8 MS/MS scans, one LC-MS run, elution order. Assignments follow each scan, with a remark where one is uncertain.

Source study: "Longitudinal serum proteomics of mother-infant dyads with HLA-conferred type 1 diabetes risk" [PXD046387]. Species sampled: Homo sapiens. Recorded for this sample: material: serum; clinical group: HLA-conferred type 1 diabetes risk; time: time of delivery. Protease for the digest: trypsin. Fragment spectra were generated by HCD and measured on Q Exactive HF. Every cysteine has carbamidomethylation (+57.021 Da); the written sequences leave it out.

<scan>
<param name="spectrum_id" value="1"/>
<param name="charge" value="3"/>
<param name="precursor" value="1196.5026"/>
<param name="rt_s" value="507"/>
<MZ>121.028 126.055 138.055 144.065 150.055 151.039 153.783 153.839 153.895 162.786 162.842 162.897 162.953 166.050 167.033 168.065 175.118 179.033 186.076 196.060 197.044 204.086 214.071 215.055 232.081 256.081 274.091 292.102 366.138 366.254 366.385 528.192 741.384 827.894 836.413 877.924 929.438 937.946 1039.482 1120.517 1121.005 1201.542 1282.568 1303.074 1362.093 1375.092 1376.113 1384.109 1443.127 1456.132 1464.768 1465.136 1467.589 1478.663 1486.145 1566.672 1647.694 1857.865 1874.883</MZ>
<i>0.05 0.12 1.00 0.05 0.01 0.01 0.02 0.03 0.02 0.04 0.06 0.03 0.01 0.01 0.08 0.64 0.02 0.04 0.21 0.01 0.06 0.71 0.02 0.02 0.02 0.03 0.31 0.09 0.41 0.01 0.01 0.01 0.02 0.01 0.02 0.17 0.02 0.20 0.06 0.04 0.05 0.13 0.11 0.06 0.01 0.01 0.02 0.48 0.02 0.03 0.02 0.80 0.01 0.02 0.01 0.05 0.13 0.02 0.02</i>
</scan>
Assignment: unidentified

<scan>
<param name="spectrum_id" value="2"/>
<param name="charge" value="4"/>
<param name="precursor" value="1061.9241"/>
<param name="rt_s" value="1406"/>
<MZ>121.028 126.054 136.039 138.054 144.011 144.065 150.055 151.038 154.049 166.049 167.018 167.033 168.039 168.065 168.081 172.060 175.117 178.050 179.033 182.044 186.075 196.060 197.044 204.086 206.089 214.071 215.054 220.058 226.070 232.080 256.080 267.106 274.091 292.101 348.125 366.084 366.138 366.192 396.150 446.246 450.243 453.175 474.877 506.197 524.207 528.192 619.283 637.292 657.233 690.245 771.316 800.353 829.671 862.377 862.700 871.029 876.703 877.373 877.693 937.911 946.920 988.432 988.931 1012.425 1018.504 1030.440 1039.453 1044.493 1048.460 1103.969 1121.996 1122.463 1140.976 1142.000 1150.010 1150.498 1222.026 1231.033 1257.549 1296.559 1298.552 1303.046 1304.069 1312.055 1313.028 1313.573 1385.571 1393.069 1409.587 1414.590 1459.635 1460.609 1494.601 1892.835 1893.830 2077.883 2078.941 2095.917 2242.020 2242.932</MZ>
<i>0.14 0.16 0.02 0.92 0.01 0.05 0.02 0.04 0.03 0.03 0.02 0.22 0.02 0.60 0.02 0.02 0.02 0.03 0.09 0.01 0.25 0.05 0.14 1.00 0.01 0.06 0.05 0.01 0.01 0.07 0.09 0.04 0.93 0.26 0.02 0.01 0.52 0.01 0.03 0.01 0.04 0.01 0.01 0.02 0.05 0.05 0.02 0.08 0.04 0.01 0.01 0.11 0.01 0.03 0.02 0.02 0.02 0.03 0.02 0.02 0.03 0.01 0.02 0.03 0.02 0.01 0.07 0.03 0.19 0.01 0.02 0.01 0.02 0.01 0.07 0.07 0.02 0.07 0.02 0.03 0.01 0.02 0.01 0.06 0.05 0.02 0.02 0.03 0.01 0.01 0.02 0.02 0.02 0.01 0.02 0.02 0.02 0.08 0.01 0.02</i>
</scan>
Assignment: EHEGAIYPDNTTDFQR, glycosylated (about 2352 Da of glycan, composition uncertain) (good)
Fragment assignments:
| m/z | ion |
|---|---|
| 138.054 | oxonium HexNAc fragment |
| 144.065 | oxonium HexNAc fragment |
| 168.065 | oxonium HexNAc-2H2O |
| 175.117 | y(1) |
| 186.075 | oxonium HexNAc-H2O |
| 204.086 | oxonium HexNAc |
| 267.106 | b(2) |
| 274.091 | oxonium NeuAc-H2O |
| 292.101 | oxonium NeuAc |
| 366.138 | oxonium HexHexNAc |
| 396.150 | b(3) |
| 450.243 | y(3) |
| 453.175 | b(4) |
| 506.197 | b(5)-H2O |
| 524.207 | b(5) |
| 528.192 | oxonium Hex2HexNAc |
| 619.283 | b(6)-H2O |
| 637.292 | b(6) |
| 657.233 | oxonium HexHexNAcNeuAc |
| 800.353 | b(7) |
| 946.920 | Y0^2 |
| 1012.425 | b(9) |
| 1048.460 | Y1^2 |
| 1150.010 | Y2^2 |
| 1231.033 | Y3^2 |
| 1312.055 | Y4^2 |
| 1393.069 | Y5^2 |
| 1892.835 | Y0 |
| 1893.830 | Y0 isotope |
| 2095.917 | Y1 |

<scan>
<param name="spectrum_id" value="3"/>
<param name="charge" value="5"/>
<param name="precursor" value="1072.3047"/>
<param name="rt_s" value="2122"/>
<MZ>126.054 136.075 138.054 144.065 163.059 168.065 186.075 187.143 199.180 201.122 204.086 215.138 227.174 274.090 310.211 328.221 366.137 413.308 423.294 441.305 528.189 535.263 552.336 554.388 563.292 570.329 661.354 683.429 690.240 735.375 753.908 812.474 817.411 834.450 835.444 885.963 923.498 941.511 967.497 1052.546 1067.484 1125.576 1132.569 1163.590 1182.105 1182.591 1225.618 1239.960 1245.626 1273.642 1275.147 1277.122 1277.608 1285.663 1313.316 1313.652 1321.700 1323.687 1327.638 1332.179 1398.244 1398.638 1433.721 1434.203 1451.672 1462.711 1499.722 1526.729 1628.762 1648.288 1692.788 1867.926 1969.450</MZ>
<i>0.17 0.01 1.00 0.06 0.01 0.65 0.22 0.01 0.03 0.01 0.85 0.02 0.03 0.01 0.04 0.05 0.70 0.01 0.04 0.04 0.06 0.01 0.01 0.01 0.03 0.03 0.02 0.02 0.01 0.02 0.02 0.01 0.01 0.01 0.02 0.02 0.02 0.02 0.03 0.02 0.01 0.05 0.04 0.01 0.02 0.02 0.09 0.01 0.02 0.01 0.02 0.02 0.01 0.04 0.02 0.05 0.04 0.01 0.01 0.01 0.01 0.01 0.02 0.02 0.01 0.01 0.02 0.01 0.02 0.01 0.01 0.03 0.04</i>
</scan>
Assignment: IITILEEEMN[Glycan:HexNAc4Hex5]VSVCGLYTYGKPVPGHVTVSICR (good)
Mods: an N-glycan of composition HexNAc4Hex5 on N10 | Chemical formula: C227H370N46O95S3 | Precursor error: +3.2 ppm | From protein: Alpha-2-macroglobulin (A2M, P01023)
Fragment assignments:
| m/z | ion |
|---|---|
| 136.075 | imm(Y) |
| 138.054 | oxonium HexNAc fragment |
| 144.065 | oxonium HexNAc fragment |
| 168.065 | oxonium HexNAc-2H2O |
| 186.075 | oxonium HexNAc-H2O |
| 187.143 | int IT-CO |
| 199.180 | a(2) |
| 201.122 | int VT |
| 204.086 | oxonium HexNAc |
| 215.138 | int IT |
| 227.174 | b(2) |
| 310.211 | b(3)-H2O |
| 328.221 | b(3) |
| 366.137 | oxonium HexHexNAc |
| 413.308 | a(4) |
| 423.294 | b(4)-H2O |
| 441.305 | b(4) |
| 528.189 | oxonium Hex2HexNAc |
| 535.263 | y(4) |
| 554.388 | b(5) |
| 563.292 | y(10)^2 |
| 661.354 | y(12)^2 |
| 683.429 | b(6) |
| 735.375 | y(6) |
| 753.908 | y(14)^2 |
| 812.474 | b(7) |
| 817.411 | y(22)^3 |
| 834.450 | y(7) |
| 835.444 | y(15)^2 |
| 885.963 | y(16)^2 |
| 923.498 | b(8)-H2O |
| 941.511 | b(8) |
| 967.497 | y(17)^2 |
| 1052.546 | y(19)^2 |
| 1125.576 | y(10) |
| 1132.569 | y(20)^2 |
| 1182.105 | y(21)^2 |
| 1225.618 | y(22)^2 |
| 1245.626 | Y0^3 |
| 1275.147 | y(23)^2 |
| 1285.663 | b(11) |
| 1313.316 | Y1^3 |
| 1313.652 | Y1^3 isotope |
| 1321.700 | y(12) |
| 1332.179 | y(24)^2 |
| 1526.729 | y(27)^2 |
| 1867.926 | Y0^2 |

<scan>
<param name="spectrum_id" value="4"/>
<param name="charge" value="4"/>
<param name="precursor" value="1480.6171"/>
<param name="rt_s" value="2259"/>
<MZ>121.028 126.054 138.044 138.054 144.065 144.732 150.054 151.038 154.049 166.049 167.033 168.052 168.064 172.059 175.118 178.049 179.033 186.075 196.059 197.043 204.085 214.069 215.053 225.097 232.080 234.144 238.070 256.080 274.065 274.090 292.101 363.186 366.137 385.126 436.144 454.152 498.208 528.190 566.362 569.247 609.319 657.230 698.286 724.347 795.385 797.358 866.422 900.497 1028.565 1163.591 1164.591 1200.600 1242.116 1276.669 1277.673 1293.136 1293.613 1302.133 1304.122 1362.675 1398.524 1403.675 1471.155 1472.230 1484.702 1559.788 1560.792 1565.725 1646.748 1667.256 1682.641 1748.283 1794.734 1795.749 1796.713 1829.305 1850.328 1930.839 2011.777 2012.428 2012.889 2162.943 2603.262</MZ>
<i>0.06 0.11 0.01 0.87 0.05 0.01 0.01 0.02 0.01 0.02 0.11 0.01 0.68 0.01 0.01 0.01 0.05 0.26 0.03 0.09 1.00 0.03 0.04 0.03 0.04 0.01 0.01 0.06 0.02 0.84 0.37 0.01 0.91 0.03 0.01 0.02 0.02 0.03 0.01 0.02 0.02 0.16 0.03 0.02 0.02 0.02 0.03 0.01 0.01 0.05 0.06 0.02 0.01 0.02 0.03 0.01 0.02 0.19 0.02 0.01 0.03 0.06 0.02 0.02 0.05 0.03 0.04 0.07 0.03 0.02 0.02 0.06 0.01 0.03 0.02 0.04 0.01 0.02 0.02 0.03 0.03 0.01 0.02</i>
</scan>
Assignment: no peptide assigned

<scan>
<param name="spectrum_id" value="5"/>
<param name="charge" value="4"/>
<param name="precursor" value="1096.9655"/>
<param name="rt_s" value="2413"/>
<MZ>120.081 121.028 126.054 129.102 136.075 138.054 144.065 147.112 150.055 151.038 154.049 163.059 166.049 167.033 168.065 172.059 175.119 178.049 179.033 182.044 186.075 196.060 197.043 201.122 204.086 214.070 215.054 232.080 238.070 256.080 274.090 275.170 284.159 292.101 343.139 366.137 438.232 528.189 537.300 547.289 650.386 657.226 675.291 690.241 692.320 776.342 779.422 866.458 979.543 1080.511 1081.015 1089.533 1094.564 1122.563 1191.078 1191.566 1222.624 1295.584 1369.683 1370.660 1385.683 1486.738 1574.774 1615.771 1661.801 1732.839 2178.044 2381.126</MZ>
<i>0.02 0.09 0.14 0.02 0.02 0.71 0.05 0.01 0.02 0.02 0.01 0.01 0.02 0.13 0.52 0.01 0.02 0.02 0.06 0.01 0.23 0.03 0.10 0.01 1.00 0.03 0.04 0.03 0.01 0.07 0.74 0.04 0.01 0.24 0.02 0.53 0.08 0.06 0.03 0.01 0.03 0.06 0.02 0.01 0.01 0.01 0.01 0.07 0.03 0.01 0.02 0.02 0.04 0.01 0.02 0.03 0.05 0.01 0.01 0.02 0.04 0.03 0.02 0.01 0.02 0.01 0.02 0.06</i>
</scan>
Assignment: SLTFN[Glycan:HexNAc4Hex5NeuAc2]ETYQDISELVYGAK picked at isotope +2 (good)
Mods: an N-glycan of composition HexNAc4Hex5NeuAc2 on N5 | Chemical formula: C182H284N28O95 | From protein: Antithrombin-III (SERPINC1, P01008)
Fragment assignments:
| m/z | ion |
|---|---|
| 120.081 | imm(F) |
| 129.102 | y(1)-H2O |
| 136.075 | imm(Y) |
| 138.054 | oxonium HexNAc fragment |
| 144.065 | oxonium HexNAc fragment |
| 147.112 | y(1) |
| 168.065 | oxonium HexNAc-2H2O |
| 186.075 | oxonium HexNAc-H2O |
| 201.122 | b(2) |
| 204.086 | oxonium HexNAc |
| 274.090 | oxonium NeuAc-H2O |
| 275.170 | y(3) |
| 284.159 | b(3)-H2O |
| 292.101 | oxonium NeuAc |
| 366.137 | oxonium HexHexNAc |
| 438.232 | y(4) |
| 528.189 | oxonium Hex2HexNAc |
| 537.300 | y(5) |
| 650.386 | y(6) |
| 657.226 | oxonium HexHexNAcNeuAc |
| 675.291 | b(6)-NH3 |
| 692.320 | b(6) |
| 776.342 | b(7)-NH3 |
| 779.422 | y(7) |
| 866.458 | y(8) |
| 979.543 | y(9) |
| 1089.533 | Y0^2 |
| 1094.564 | y(10) |
| 1222.624 | y(11) |
| 1295.584 | b(11)-NH3 |
| 1385.683 | y(12) |
| 1486.738 | y(13) |
| 1615.771 | y(14) |
| 2178.044 | Y0 |
| 2381.126 | Y1 |

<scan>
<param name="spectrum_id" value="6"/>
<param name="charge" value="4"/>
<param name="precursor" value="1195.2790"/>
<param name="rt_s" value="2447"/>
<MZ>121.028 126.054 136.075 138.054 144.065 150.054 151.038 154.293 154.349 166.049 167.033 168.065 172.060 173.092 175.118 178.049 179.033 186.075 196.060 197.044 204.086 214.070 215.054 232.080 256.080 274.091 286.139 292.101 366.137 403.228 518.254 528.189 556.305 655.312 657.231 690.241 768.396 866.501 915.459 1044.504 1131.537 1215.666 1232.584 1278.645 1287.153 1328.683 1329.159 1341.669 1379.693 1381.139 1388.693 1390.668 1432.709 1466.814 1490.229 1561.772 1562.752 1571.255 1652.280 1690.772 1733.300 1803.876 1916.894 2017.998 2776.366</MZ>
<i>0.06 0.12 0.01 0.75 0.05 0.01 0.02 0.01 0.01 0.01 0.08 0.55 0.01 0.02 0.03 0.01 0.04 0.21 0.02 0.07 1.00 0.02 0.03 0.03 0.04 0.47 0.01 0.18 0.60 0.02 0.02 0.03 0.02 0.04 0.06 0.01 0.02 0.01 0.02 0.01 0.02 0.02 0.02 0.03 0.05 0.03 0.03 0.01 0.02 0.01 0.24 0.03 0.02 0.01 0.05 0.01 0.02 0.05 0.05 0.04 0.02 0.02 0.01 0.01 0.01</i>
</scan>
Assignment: VTQN[Glycan:HexNAc4Hex5NeuAc2]LTLIEESLTSEFIHDIDR (good)
Mods: an N-glycan of composition HexNAc4Hex5NeuAc2 on N4 | Chemical formula: C196H317N35O101 | Precursor error: +2.6 ppm
Fragment assignments:
| m/z | ion |
|---|---|
| 138.054 | oxonium HexNAc fragment |
| 144.065 | oxonium HexNAc fragment |
| 168.065 | oxonium HexNAc-2H2O |
| 175.118 | y(1) |
| 186.075 | oxonium HexNAc-H2O |
| 204.086 | oxonium HexNAc |
| 274.091 | oxonium NeuAc-H2O |
| 292.101 | oxonium NeuAc |
| 366.137 | oxonium HexHexNAc |
| 403.228 | y(3) |
| 518.254 | y(4) |
| 528.189 | oxonium Hex2HexNAc |
| 556.305 | b(5) |
| 655.312 | y(5) |
| 657.231 | oxonium HexHexNAcNeuAc |
| 768.396 | y(6) |
| 866.501 | b(8)-NH3 |
| 915.459 | y(7) |
| 1044.504 | y(8) |
| 1131.537 | y(9) |
| 1232.584 | y(10) |
| 1287.153 | Y0^2 |
| 1388.693 | Y1^2 |
| 1432.709 | y(12) |
| 1490.229 | Y2^2 |
| 1571.255 | Y3^2 |
| 1652.280 | Y4^2 |
| 1690.772 | y(14) |
| 1733.300 | Y5^2 |
| 1803.876 | y(15) |
| 2017.998 | y(17) |
| 2776.366 | Y1 |

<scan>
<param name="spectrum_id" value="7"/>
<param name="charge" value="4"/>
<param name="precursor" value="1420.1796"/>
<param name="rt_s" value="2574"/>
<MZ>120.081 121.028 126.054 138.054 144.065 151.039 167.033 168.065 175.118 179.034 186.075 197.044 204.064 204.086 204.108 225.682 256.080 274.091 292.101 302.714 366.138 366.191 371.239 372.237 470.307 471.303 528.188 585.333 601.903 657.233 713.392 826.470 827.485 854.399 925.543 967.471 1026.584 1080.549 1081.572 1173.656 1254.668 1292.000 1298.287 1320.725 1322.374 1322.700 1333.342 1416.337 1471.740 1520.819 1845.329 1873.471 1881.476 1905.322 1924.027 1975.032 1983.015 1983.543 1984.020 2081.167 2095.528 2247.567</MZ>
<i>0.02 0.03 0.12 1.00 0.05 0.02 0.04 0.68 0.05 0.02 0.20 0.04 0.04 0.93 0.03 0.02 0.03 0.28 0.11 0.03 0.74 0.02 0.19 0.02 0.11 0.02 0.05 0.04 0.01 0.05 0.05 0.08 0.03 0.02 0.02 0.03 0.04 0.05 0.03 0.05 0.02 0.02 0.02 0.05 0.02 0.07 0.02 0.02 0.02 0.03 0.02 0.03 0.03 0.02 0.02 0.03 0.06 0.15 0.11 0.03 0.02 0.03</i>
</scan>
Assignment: TEVSSNHVLIYLDKVSN[Glycan:HexNAc4Hex5NeuAc1]QTLSLFFTVLQDVPVR picked at isotope +2 (good)
Mods: an N-glycan of composition HexNAc4Hex5NeuAc1 on N17 | Chemical formula: C244H392N48O105 | From protein: Alpha-2-macroglobulin (A2M, P01023)
Fragment assignments:
| m/z | ion |
|---|---|
| 120.081 | imm(F) |
| 138.054 | oxonium HexNAc fragment |
| 144.065 | oxonium HexNAc fragment |
| 168.065 | oxonium HexNAc-2H2O |
| 175.118 | y(1) |
| 186.075 | oxonium HexNAc-H2O |
| 204.086 | oxonium HexNAc |
| 274.091 | oxonium NeuAc-H2O |
| 292.101 | oxonium NeuAc |
| 366.138 | oxonium HexHexNAc |
| 371.239 | y(3) |
| 470.307 | y(4) |
| 528.188 | oxonium Hex2HexNAc |
| 585.333 | y(5) |
| 657.233 | oxonium HexHexNAcNeuAc |
| 713.392 | y(6) |
| 826.470 | y(7) |
| 854.399 | b(8) |
| 925.543 | y(8) |
| 967.471 | b(9) |
| 1026.584 | y(9) |
| 1173.656 | y(10) |
| 1254.668 | Y0^3 |
| 1320.725 | y(11) |
| 1322.374 | Y1^3 |
| 1322.700 | Y1^3 isotope |
| 1471.740 | b(13) |

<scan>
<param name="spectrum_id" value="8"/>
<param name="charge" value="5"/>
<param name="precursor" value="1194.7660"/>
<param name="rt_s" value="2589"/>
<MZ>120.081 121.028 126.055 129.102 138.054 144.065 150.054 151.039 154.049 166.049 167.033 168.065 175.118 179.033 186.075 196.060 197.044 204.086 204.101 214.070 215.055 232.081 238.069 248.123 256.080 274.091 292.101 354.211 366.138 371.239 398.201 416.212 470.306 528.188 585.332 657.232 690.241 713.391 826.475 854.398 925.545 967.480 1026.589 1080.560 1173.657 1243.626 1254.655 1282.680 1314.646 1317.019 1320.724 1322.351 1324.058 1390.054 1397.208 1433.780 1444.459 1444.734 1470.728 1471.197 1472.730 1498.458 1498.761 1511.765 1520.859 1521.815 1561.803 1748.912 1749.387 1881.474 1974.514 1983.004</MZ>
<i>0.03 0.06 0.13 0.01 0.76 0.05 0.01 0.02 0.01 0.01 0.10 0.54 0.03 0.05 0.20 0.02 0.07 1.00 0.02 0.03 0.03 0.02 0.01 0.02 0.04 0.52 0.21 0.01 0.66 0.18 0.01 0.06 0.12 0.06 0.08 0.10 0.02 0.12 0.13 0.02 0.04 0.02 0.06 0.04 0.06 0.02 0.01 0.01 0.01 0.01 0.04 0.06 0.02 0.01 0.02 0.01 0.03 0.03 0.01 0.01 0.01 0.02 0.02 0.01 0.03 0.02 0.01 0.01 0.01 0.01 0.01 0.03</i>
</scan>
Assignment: TEVSSNHVLIYLDKVSNQTLSLFFTVLQDVPVR plus an N-glycan near 2206 Da; its composition is open, taking the precursor as the M+2 isotope peak (good)
Fragment assignments:
| m/z | ion |
|---|---|
| 120.081 | imm(F) |
| 138.054 | oxonium HexNAc fragment |
| 144.065 | oxonium HexNAc fragment |
| 168.065 | oxonium HexNAc-2H2O |
| 175.118 | y(1) |
| 186.075 | oxonium HexNAc-H2O |
| 204.086 | oxonium HexNAc |
| 274.091 | oxonium NeuAc-H2O |
| 292.101 | oxonium NeuAc |
| 354.211 | y(3)-NH3 |
| 366.138 | oxonium HexHexNAc |
| 371.239 | y(3) |
| 470.306 | y(4) |
| 528.188 | oxonium Hex2HexNAc |
| 585.332 | y(5) |
| 657.232 | oxonium HexHexNAcNeuAc |
| 713.391 | y(6) |
| 826.475 | y(7) |
| 854.398 | b(8) |
| 925.545 | y(8) |
| 967.480 | b(9) |
| 1026.589 | y(9) |
| 1080.560 | b(10) |
| 1173.657 | y(10) |
| 1243.626 | b(11) |
| 1320.724 | y(11) |
| 1322.351 | Y1^3 |
| 1390.054 | Y2^3 |